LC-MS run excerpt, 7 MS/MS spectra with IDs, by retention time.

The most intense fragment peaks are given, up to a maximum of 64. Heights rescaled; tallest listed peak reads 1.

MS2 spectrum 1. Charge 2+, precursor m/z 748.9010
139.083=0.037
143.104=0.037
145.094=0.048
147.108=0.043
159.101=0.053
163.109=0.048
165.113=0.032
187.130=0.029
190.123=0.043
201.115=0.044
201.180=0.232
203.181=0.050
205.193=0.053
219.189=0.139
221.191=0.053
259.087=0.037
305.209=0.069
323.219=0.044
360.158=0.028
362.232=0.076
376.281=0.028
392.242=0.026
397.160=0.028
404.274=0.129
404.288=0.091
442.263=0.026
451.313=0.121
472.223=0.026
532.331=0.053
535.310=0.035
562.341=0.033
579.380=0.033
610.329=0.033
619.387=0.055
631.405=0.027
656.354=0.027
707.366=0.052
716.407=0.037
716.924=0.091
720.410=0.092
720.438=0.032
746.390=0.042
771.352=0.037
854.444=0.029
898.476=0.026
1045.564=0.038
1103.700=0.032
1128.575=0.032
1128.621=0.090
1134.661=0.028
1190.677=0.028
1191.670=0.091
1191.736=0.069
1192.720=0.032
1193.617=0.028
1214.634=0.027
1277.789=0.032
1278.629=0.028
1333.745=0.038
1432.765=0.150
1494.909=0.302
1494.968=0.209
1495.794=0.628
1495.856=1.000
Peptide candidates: {"[iTRAQ8plex]-M[Oxidation]FGDFQK[iTRAQ8plex]": "90%"}
Error: -5.3 ppm | Measured neutral mass: 1495.787 Da
Ions assigned:
139.083=0.037 = unassigned
143.104=0.037 = unassigned
145.094=0.048 = unassigned
147.108=0.043 = unassigned
159.101=0.053 = unassigned
163.109=0.048 = unassigned
165.113=0.032 = unassigned
187.130=0.029 = unassigned
190.123=0.043 = unassigned
201.115=0.044 = unassigned
201.180=0.232 = unassigned
203.181=0.050 = unassigned
205.193=0.053 = unassigned
219.189=0.139 = unassigned
221.191=0.053 = unassigned
259.087=0.037 = unassigned
305.209=0.069 = whole tag
323.219=0.044 = unassigned
360.158=0.028 = unassigned
362.232=0.076 = unassigned
376.281=0.028 = unassigned
392.242=0.026 = unassigned
397.160=0.028 = unassigned
404.274=0.129 = unassigned
404.288=0.091 = unassigned
442.263=0.026 = unassigned
451.313=0.121 = y1
472.223=0.026 = unassigned
532.331=0.053 = unassigned
535.310=0.035 = b2-CH4SO
562.341=0.033 = y2-NH3
579.380=0.033 = y2
610.329=0.033 = unassigned
619.387=0.055 = unassigned
631.405=0.027 = unassigned
656.354=0.027 = unassigned
707.366=0.052 = unassigned
716.407=0.037 = unassigned
716.924=0.091 = unassigned
720.410=0.092 = unassigned
720.438=0.032 = unassigned
746.390=0.042 = unassigned
771.352=0.037 = b4
854.444=0.029 = unassigned
898.476=0.026 = y5
1045.564=0.038 = y6
1103.700=0.032 = unassigned
1128.575=0.032 = unassigned
1128.621=0.090 = unassigned
1134.661=0.028 = unassigned
1190.677=0.028 = unassigned
1191.670=0.091 = unassigned
1191.736=0.069 = unassigned
1192.720=0.032 = unassigned
1193.617=0.028 = unassigned
1214.634=0.027 = unassigned
1277.789=0.032 = unassigned
1278.629=0.028 = unassigned
1333.745=0.038 = unassigned
1432.765=0.150 = unassigned
1494.909=0.302 = unassigned
1494.968=0.209 = unassigned
1495.794=0.628 = unassigned
1495.856=1.000 = unassigned

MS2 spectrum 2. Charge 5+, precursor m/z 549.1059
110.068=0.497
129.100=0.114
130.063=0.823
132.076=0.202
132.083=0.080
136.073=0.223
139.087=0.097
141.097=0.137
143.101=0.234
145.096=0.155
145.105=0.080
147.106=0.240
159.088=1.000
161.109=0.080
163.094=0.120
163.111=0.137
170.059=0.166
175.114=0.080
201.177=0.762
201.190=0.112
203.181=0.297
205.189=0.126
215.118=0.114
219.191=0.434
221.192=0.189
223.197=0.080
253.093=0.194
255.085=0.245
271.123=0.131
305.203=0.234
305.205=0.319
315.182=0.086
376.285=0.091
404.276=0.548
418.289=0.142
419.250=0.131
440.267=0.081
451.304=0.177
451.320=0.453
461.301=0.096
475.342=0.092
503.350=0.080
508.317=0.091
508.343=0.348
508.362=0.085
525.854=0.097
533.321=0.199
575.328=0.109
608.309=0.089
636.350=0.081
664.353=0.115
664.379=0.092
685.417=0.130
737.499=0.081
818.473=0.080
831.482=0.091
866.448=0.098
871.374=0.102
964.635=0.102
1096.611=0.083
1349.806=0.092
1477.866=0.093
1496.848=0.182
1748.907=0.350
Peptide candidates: {"[iTRAQ8plex]-VVK[iTRAQ8plex]DESTEHDLWWGK[iTRAQ8plex]": "90%"}
Error: -0.8 ppm | Measured neutral mass: 2740.493 Da
Ions assigned:
110.068=0.497 = imm H
129.100=0.114 = unassigned
130.063=0.823 = unassigned
132.076=0.202 = unassigned
132.083=0.080 = unassigned
136.073=0.223 = unassigned
139.087=0.097 = unassigned
141.097=0.137 = unassigned
143.101=0.234 = unassigned
145.096=0.155 = unassigned
145.105=0.080 = unassigned
147.106=0.240 = unassigned
159.088=1.000 = unassigned
161.109=0.080 = unassigned
163.094=0.120 = unassigned
163.111=0.137 = unassigned
170.059=0.166 = unassigned
175.114=0.080 = unassigned
201.177=0.762 = unassigned
201.190=0.112 = unassigned
203.181=0.297 = unassigned
205.189=0.126 = unassigned
215.118=0.114 = unassigned
219.191=0.434 = unassigned
221.192=0.189 = unassigned
223.197=0.080 = unassigned
253.093=0.194 = unassigned
255.085=0.245 = unassigned
271.123=0.131 = unassigned
305.203=0.234 = unassigned
305.205=0.319 = unassigned
315.182=0.086 = unassigned
376.285=0.091 = a1
404.276=0.548 = b1
418.289=0.142 = unassigned
419.250=0.131 = unassigned
440.267=0.081 = unassigned
451.304=0.177 = unassigned
451.320=0.453 = y1
461.301=0.096 = unassigned
475.342=0.092 = unassigned
503.350=0.080 = b2
508.317=0.091 = unassigned
508.343=0.348 = y2
508.362=0.085 = unassigned
525.854=0.097 = unassigned
533.321=0.199 = unassigned
575.328=0.109 = unassigned
608.309=0.089 = unassigned
636.350=0.081 = unassigned
664.353=0.115 = unassigned
664.379=0.092 = unassigned
685.417=0.130 = unassigned
737.499=0.081 = unassigned
818.473=0.080 = unassigned
831.482=0.091 = unassigned
866.448=0.098 = b10-NH3^2
871.374=0.102 = unassigned
964.635=0.102 = unassigned
1096.611=0.083 = unassigned
1349.806=0.092 = b7-H2O
1477.866=0.093 = unassigned
1496.848=0.182 = b8
1748.907=0.350 = b10

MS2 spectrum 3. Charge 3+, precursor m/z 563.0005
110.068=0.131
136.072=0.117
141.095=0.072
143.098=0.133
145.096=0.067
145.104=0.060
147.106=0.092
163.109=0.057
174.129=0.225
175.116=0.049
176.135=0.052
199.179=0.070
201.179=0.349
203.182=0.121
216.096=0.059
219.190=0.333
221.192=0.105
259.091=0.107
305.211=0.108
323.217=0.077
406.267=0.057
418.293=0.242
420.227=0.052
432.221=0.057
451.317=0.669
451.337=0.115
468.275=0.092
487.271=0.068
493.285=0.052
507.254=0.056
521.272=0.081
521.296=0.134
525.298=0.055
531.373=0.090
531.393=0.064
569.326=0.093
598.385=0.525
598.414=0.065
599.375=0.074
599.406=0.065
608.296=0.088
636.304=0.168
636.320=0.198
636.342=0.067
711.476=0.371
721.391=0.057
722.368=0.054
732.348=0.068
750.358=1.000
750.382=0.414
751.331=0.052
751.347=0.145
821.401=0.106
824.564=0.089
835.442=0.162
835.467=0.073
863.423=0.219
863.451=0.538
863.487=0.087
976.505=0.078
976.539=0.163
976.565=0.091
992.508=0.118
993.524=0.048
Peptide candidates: {"[iTRAQ8plex]-TDDNILLFK[iTRAQ8plex]": "99%"}
Error: -1.0 ppm | Measured neutral mass: 1685.980 Da
Ions assigned:
110.068=0.131 = unassigned
136.072=0.117 = unassigned
141.095=0.072 = unassigned
143.098=0.133 = unassigned
145.096=0.067 = unassigned
145.104=0.060 = unassigned
147.106=0.092 = unassigned
163.109=0.057 = unassigned
174.129=0.225 = unassigned
175.116=0.049 = unassigned
176.135=0.052 = unassigned
199.179=0.070 = unassigned
201.179=0.349 = unassigned
203.182=0.121 = unassigned
216.096=0.059 = unassigned
219.190=0.333 = unassigned
221.192=0.105 = unassigned
259.091=0.107 = unassigned
305.211=0.108 = unassigned
323.217=0.077 = unassigned
406.267=0.057 = b1
418.293=0.242 = unassigned
420.227=0.052 = unassigned
432.221=0.057 = unassigned
451.317=0.669 = y1
451.337=0.115 = unassigned
468.275=0.092 = unassigned
487.271=0.068 = unassigned
493.285=0.052 = a2
507.254=0.056 = unassigned
521.272=0.081 = unassigned
521.296=0.134 = b2
525.298=0.055 = unassigned
531.373=0.090 = unassigned
531.393=0.064 = unassigned
569.326=0.093 = unassigned
598.385=0.525 = y2
598.414=0.065 = unassigned
599.375=0.074 = unassigned
599.406=0.065 = unassigned
608.296=0.088 = unassigned
636.304=0.168 = unassigned
636.320=0.198 = b3
636.342=0.067 = unassigned
711.476=0.371 = y3
721.391=0.057 = unassigned
722.368=0.054 = a4
732.348=0.068 = b4-H2O
750.358=1.000 = b4
750.382=0.414 = unassigned
751.331=0.052 = unassigned
751.347=0.145 = unassigned
821.401=0.106 = unassigned
824.564=0.089 = y4
835.442=0.162 = unassigned
835.467=0.073 = unassigned
863.423=0.219 = unassigned
863.451=0.538 = b5
863.487=0.087 = unassigned
976.505=0.078 = unassigned
976.539=0.163 = b6
976.565=0.091 = unassigned
992.508=0.118 = unassigned
993.524=0.048 = unassigned

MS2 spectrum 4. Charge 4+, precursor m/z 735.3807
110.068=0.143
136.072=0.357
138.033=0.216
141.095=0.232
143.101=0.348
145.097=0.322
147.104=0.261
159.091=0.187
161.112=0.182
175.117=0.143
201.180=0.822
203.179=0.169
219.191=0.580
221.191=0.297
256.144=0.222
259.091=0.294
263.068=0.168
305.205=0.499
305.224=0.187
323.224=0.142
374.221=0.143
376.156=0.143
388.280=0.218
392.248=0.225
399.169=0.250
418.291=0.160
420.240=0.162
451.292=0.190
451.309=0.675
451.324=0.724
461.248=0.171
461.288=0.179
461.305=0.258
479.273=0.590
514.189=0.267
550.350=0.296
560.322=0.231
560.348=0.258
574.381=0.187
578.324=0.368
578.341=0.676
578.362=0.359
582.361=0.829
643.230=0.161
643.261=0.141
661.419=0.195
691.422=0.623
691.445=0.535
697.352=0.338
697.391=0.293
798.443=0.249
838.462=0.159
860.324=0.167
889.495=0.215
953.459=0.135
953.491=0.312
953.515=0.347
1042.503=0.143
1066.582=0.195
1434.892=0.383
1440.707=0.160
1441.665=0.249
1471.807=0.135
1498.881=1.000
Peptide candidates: {"[iTRAQ8plex]-SSVLM[Oxidation]DIK[iTRAQ8plex]PWDDETDMK[iTRAQ8plex]": "99%"}
Error: -10.0 ppm | Measured neutral mass: 2937.494 Da
Ions assigned:
110.068=0.143 = unassigned
136.072=0.357 = unassigned
138.033=0.216 = unassigned
141.095=0.232 = unassigned
143.101=0.348 = unassigned
145.097=0.322 = unassigned
147.104=0.261 = unassigned
159.091=0.187 = imm W
161.112=0.182 = unassigned
175.117=0.143 = unassigned
201.180=0.822 = unassigned
203.179=0.169 = unassigned
219.191=0.580 = unassigned
221.191=0.297 = unassigned
256.144=0.222 = unassigned
259.091=0.294 = unassigned
263.068=0.168 = unassigned
305.205=0.499 = unassigned
305.224=0.187 = unassigned
323.224=0.142 = unassigned
374.221=0.143 = unassigned
376.156=0.143 = int(LM[Oxidation]D)
388.280=0.218 = unassigned
392.248=0.225 = b1
399.169=0.250 = int(PWD)
418.291=0.160 = unassigned
420.240=0.162 = unassigned
451.292=0.190 = unassigned
451.309=0.675 = unassigned
451.324=0.724 = y1
461.248=0.171 = unassigned
461.288=0.179 = unassigned
461.305=0.258 = unassigned
479.273=0.590 = b2
514.189=0.267 = unassigned
550.350=0.296 = a3
560.322=0.231 = unassigned
560.348=0.258 = unassigned
574.381=0.187 = unassigned
578.324=0.368 = unassigned
578.341=0.676 = b3
578.362=0.359 = unassigned
582.361=0.829 = y2
643.230=0.161 = unassigned
643.261=0.141 = unassigned
661.419=0.195 = int(DIK[iTRAQ8plex])
691.422=0.623 = b4
691.445=0.535 = unassigned
697.352=0.338 = unassigned
697.391=0.293 = y3
798.443=0.249 = y4
838.462=0.159 = b5
860.324=0.167 = unassigned
889.495=0.215 = b6-CH4SO
953.459=0.135 = unassigned
953.491=0.312 = b6
953.515=0.347 = unassigned
1042.503=0.143 = y6
1066.582=0.195 = b7
1434.892=0.383 = b8-CH4SO
1440.707=0.160 = unassigned
1441.665=0.249 = unassigned
1471.807=0.135 = unassigned
1498.881=1.000 = b8

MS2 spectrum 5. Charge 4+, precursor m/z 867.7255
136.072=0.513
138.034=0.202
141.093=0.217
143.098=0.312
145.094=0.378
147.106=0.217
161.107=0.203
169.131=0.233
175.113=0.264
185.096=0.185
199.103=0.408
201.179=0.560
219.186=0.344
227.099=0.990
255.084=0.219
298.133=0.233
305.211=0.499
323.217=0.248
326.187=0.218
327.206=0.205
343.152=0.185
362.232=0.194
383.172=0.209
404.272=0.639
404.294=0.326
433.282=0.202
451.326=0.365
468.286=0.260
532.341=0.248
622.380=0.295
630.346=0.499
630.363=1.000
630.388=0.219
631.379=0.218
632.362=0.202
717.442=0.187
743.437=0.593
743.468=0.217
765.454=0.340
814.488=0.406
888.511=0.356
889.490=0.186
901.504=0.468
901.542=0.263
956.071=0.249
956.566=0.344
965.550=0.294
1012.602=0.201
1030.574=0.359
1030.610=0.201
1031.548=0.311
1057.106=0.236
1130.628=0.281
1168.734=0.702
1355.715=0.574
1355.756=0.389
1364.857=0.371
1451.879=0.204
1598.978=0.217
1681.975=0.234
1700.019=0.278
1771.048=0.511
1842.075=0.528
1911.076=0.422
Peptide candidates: {"[iTRAQ8plex]-VFAGGK[iTRAQ8plex]PVSFTAASLAPEVESAIPSGLTR": "90%"}
Error: -16.0 ppm | Measured neutral mass: 3466.873 Da
Ions assigned:
136.072=0.513 = unassigned
138.034=0.202 = unassigned
141.093=0.217 = unassigned
143.098=0.312 = unassigned
145.094=0.378 = unassigned
147.106=0.217 = unassigned
161.107=0.203 = unassigned
169.131=0.233 = unassigned
175.113=0.264 = unassigned
185.096=0.185 = unassigned
199.103=0.408 = unassigned
201.179=0.560 = unassigned
219.186=0.344 = unassigned
227.099=0.990 = unassigned
255.084=0.219 = unassigned
298.133=0.233 = unassigned
305.211=0.499 = unassigned
323.217=0.248 = unassigned
326.187=0.218 = unassigned
327.206=0.205 = unassigned
343.152=0.185 = unassigned
362.232=0.194 = unassigned
383.172=0.209 = unassigned
404.272=0.639 = unassigned
404.294=0.326 = unassigned
433.282=0.202 = unassigned
451.326=0.365 = unassigned
468.286=0.260 = unassigned
532.341=0.248 = unassigned
622.380=0.295 = b3
630.346=0.499 = unassigned
630.363=1.000 = y6
630.388=0.219 = unassigned
631.379=0.218 = unassigned
632.362=0.202 = unassigned
717.442=0.187 = b9-H2O^2
743.437=0.593 = y7
743.468=0.217 = unassigned
765.454=0.340 = unassigned
814.488=0.406 = y8
888.511=0.356 = unassigned
889.490=0.186 = unassigned
901.504=0.468 = y9
901.542=0.263 = unassigned
956.071=0.249 = unassigned
956.566=0.344 = unassigned
965.550=0.294 = unassigned
1012.602=0.201 = b15-H2O^2
1030.574=0.359 = unassigned
1030.610=0.201 = unassigned
1031.548=0.311 = unassigned
1057.106=0.236 = b16^2
1130.628=0.281 = unassigned
1168.734=0.702 = b6
1355.715=0.574 = y13
1355.756=0.389 = unassigned
1364.857=0.371 = b8
1451.879=0.204 = b9
1598.978=0.217 = b10
1681.975=0.234 = b11-H2O
1700.019=0.278 = b11
1771.048=0.511 = b12
1842.075=0.528 = b13
1911.076=0.422 = b14-H2O

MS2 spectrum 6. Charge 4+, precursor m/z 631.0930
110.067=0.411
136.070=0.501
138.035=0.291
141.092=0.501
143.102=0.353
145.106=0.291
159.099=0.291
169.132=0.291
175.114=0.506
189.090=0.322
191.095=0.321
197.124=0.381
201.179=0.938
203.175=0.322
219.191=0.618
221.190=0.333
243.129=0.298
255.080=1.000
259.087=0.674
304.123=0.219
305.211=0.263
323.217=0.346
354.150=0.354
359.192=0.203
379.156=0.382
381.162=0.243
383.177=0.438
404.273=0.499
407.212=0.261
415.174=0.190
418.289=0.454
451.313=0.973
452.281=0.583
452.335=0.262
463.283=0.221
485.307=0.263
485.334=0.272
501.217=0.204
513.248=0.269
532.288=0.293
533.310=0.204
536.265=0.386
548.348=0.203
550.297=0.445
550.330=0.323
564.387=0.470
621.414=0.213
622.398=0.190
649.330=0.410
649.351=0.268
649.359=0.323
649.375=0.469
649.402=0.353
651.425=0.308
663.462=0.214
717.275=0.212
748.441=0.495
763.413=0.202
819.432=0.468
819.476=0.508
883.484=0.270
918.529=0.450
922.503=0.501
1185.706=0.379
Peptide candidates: {"[iTRAQ8plex]-TGSVVSQSQSAPGLVGLLETMR": "90%"}
Error: -3.8 ppm | Measured neutral mass: 2520.343 Da
Ions assigned:
110.067=0.411 = unassigned
136.070=0.501 = unassigned
138.035=0.291 = unassigned
141.092=0.501 = unassigned
143.102=0.353 = unassigned
145.106=0.291 = unassigned
159.099=0.291 = unassigned
169.132=0.291 = unassigned
175.114=0.506 = unassigned
189.090=0.322 = unassigned
191.095=0.321 = unassigned
197.124=0.381 = unassigned
201.179=0.938 = unassigned
203.175=0.322 = unassigned
219.191=0.618 = unassigned
221.190=0.333 = unassigned
243.129=0.298 = unassigned
255.080=1.000 = unassigned
259.087=0.674 = unassigned
304.123=0.219 = unassigned
305.211=0.263 = whole tag
323.217=0.346 = unassigned
354.150=0.354 = unassigned
359.192=0.203 = unassigned
379.156=0.382 = unassigned
381.162=0.243 = unassigned
383.177=0.438 = unassigned
404.273=0.499 = unassigned
407.212=0.261 = y3
415.174=0.190 = unassigned
418.289=0.454 = unassigned
451.313=0.973 = unassigned
452.281=0.583 = unassigned
452.335=0.262 = unassigned
463.283=0.221 = b2
485.307=0.263 = unassigned
485.334=0.272 = unassigned
501.217=0.204 = unassigned
513.248=0.269 = unassigned
532.288=0.293 = unassigned
533.310=0.204 = unassigned
536.265=0.386 = unassigned
548.348=0.203 = unassigned
550.297=0.445 = unassigned
550.330=0.323 = unassigned
564.387=0.470 = unassigned
621.414=0.213 = unassigned
622.398=0.190 = unassigned
649.330=0.410 = y5
649.351=0.268 = unassigned
649.359=0.323 = unassigned
649.375=0.469 = b4
649.402=0.353 = unassigned
651.425=0.308 = unassigned
663.462=0.214 = unassigned
717.275=0.212 = unassigned
748.441=0.495 = b5
763.413=0.202 = unassigned
819.432=0.468 = y7
819.476=0.508 = unassigned
883.484=0.270 = unassigned
918.529=0.450 = unassigned
922.503=0.501 = unassigned
1185.706=0.379 = unassigned

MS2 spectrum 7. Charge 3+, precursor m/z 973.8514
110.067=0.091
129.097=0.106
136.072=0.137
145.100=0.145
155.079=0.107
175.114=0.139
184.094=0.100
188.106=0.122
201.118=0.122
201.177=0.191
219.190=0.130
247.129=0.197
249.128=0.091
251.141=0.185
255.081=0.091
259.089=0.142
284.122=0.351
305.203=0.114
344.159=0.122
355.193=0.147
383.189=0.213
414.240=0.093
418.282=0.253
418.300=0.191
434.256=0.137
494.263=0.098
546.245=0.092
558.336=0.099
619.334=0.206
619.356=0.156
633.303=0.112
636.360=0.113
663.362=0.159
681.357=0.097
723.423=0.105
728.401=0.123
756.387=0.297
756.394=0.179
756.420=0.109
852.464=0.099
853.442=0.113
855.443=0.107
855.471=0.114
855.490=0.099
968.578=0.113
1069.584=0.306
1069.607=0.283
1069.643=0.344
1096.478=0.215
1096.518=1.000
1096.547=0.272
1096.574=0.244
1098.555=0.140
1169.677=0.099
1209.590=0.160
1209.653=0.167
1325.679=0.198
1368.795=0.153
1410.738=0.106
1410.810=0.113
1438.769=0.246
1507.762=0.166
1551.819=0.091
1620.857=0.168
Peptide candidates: {"[iTRAQ8plex]-EAGGHVIGQDGLISLVPTVVDLVGNR": "90%"}
Error: -27.7 ppm | Measured neutral mass: 2918.532 Da
Ions assigned:
110.067=0.091 = unassigned
129.097=0.106 = unassigned
136.072=0.137 = unassigned
145.100=0.145 = unassigned
155.079=0.107 = unassigned
175.114=0.139 = unassigned
184.094=0.100 = unassigned
188.106=0.122 = unassigned
201.118=0.122 = unassigned
201.177=0.191 = unassigned
219.190=0.130 = unassigned
247.129=0.197 = unassigned
249.128=0.091 = unassigned
251.141=0.185 = unassigned
255.081=0.091 = unassigned
259.089=0.142 = unassigned
284.122=0.351 = unassigned
305.203=0.114 = unassigned
344.159=0.122 = unassigned
355.193=0.147 = unassigned
383.189=0.213 = unassigned
414.240=0.093 = unassigned
418.282=0.253 = unassigned
418.300=0.191 = unassigned
434.256=0.137 = b1
494.263=0.098 = unassigned
546.245=0.092 = unassigned
558.336=0.099 = y5
619.334=0.206 = b4
619.356=0.156 = unassigned
633.303=0.112 = unassigned
636.360=0.113 = unassigned
663.362=0.159 = unassigned
681.357=0.097 = unassigned
723.423=0.105 = unassigned
728.401=0.123 = a5
756.387=0.297 = unassigned
756.394=0.179 = b5
756.420=0.109 = unassigned
852.464=0.099 = unassigned
853.442=0.113 = unassigned
855.443=0.107 = unassigned
855.471=0.114 = b6
855.490=0.099 = unassigned
968.578=0.113 = unassigned
1069.584=0.306 = unassigned
1069.607=0.283 = y10
1069.643=0.344 = unassigned
1096.478=0.215 = unassigned
1096.518=1.000 = unassigned
1096.547=0.272 = unassigned
1096.574=0.244 = unassigned
1098.555=0.140 = unassigned
1169.677=0.099 = unassigned
1209.590=0.160 = unassigned
1209.653=0.167 = unassigned
1325.679=0.198 = b11
1368.795=0.153 = y13
1410.738=0.106 = unassigned
1410.810=0.113 = unassigned
1438.769=0.246 = b12
1507.762=0.166 = unassigned
1551.819=0.091 = b13
1620.857=0.168 = b14-H2O

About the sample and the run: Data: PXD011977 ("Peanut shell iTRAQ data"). The sample originates from Arachis hypogaea. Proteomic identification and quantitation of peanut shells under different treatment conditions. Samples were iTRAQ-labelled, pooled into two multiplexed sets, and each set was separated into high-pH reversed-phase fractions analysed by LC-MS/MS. The proteins were cleaved with trypsin. MS/MS acquired on TripleTOF 5600.